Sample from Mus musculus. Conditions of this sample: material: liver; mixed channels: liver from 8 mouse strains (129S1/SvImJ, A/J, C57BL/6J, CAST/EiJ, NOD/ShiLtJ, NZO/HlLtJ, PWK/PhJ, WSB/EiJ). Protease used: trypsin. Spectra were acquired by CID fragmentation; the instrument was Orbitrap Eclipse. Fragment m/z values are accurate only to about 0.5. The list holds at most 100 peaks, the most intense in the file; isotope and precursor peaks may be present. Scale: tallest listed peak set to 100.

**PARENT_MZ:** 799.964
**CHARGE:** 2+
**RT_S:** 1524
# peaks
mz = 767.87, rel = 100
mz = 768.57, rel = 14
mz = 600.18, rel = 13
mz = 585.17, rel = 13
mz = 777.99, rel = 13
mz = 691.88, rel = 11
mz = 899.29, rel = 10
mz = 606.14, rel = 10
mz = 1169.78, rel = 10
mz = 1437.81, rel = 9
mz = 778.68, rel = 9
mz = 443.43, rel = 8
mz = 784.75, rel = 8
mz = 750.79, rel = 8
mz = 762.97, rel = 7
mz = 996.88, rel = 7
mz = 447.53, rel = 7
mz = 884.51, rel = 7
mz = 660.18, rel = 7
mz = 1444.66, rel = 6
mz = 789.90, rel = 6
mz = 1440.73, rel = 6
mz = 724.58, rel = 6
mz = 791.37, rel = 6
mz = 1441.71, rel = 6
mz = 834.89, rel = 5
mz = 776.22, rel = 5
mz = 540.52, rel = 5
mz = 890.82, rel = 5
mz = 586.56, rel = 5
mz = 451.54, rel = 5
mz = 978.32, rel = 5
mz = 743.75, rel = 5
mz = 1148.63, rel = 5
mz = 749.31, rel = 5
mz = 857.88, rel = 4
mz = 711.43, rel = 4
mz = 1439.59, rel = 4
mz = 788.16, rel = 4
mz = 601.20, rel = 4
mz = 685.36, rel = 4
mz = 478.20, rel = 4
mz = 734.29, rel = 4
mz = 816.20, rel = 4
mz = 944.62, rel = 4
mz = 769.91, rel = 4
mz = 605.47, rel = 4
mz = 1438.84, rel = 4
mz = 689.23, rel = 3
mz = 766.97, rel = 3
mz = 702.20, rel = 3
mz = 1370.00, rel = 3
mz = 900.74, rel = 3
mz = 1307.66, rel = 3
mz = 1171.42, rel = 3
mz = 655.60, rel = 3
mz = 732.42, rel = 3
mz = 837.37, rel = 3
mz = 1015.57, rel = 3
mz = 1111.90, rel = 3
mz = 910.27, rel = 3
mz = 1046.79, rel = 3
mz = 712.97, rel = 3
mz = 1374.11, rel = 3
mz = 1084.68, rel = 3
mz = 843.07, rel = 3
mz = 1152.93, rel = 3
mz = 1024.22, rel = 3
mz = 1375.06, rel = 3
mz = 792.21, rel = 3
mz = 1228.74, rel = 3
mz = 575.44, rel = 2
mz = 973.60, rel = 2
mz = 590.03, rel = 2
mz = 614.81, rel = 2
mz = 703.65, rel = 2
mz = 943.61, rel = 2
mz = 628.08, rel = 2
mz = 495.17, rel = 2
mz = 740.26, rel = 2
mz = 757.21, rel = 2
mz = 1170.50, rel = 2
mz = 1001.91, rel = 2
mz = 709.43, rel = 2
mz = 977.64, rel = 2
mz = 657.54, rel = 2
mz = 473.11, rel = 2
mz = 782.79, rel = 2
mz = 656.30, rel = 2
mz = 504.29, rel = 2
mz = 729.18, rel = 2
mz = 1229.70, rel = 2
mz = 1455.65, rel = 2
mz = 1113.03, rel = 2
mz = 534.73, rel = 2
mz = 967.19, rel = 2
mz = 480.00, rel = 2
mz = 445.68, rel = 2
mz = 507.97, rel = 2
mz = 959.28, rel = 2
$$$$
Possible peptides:
* (+304.21)-AAGAQIQGM(+15.99)K(+304.21) (highly likely, 90%)
Modified residues: a TMTpro tag on the N-terminus, oxidation on M9 and a TMTpro tag on K10
Share of listed intensity explained: 3%
Backbone bonds with an ion: 4 of 9
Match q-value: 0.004
Neutral mass: 1597.913 Da
Order not shown by the fragments: A1-G3, Q5-Q7, G8-M9
Annotation:
  504.29 b3
  575.44 b4
  685.36 b5-H2O
  944.62 b7
  1148.63 b9